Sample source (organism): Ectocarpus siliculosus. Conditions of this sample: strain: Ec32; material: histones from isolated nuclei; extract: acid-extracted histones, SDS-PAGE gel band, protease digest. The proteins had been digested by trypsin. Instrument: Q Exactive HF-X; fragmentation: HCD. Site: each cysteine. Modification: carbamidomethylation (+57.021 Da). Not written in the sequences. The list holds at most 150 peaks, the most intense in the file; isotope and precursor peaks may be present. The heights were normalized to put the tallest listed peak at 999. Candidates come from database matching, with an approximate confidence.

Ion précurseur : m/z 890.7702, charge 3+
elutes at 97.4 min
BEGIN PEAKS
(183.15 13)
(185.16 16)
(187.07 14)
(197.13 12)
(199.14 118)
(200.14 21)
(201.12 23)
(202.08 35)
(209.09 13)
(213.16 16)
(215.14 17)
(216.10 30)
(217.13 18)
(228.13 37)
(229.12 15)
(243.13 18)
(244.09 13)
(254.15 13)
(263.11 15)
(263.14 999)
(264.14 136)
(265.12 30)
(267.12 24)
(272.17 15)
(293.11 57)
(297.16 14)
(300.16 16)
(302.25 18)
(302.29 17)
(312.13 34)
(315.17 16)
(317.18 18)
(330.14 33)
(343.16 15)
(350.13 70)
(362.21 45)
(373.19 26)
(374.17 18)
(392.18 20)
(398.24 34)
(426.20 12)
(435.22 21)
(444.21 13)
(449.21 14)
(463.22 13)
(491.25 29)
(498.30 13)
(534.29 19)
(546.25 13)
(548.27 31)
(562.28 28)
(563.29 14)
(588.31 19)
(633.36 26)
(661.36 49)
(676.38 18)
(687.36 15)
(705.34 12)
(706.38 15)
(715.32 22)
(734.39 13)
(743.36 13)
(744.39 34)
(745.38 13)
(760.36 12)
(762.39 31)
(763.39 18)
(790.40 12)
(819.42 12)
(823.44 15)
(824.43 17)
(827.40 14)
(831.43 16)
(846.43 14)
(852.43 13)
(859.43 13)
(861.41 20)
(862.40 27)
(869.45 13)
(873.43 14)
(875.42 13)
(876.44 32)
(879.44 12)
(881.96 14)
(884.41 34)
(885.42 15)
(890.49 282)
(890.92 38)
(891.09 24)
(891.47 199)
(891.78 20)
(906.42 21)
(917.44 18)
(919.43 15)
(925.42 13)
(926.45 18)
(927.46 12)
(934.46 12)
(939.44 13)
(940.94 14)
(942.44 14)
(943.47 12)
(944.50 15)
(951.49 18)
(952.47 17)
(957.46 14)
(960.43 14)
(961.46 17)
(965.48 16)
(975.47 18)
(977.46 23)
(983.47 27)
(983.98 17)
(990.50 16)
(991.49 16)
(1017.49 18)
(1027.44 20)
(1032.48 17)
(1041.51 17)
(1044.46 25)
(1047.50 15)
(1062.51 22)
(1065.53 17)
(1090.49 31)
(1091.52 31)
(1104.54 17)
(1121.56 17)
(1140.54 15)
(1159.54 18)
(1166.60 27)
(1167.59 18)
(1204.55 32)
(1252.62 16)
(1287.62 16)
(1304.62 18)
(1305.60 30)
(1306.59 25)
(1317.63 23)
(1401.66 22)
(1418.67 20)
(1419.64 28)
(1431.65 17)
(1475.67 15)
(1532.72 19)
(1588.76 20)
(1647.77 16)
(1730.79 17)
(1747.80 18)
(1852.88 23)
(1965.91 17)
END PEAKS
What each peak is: 263.14 [y2], 264.14 [y2 iso1], 199.14 [b2], 350.13 [internal-YEG], 293.11 [internal-YE], 661.36 [b6], 362.21 [b3], 228.13 [internal-NI], 202.08 [internal-NS], 744.39 [b7-H2O], 312.13 [internal-NSQ-H2O], 330.14 [internal-NSQ], 876.44 [b9], 548.27 [b5], 762.39 [b7], 265.12 [internal-YE-CO], 216.10 [internal-SQ], 491.25 [b4], 1419.64 [y12], 983.47 [b18 2+], 373.19 [y3-H2O], 633.36 [a6], 201.12 [internal-LD-CO], 1401.66 [y12-H2O], 200.14 [internal-NI-CO], 392.18 [internal-VYE], 763.39 [b7 iso1], 374.17 [y3-NH3], 917.44 [b17-H2O 2+], 926.45 [b17 2+], 1965.91 [b18], 983.98 [b18 2+ iso1], 1104.54 [b11], 215.14 [internal-LT], 300.16 [internal-EGL], 315.17 [internal-INS], 1140.54 [b21 2+], 343.16 [internal-GGLD], 229.12 [internal-LD], 187.07 [internal-EG], 297.16 [internal-INS-H2O], 463.22 [internal-YEGL], 244.09 [internal-EN], 819.42 [b8], 197.13 [internal-LT-H2O]
ID: VVYEGLTGGLDFLKDDENINSQPF
Chance of being right: 0.99
Formula: C120H180N28O41
Mass error: +1.0 ppm
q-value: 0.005
From protein: Ribulose bisphosphate carboxylase large chain (rbcL, P24313)
Position in protein: 192-215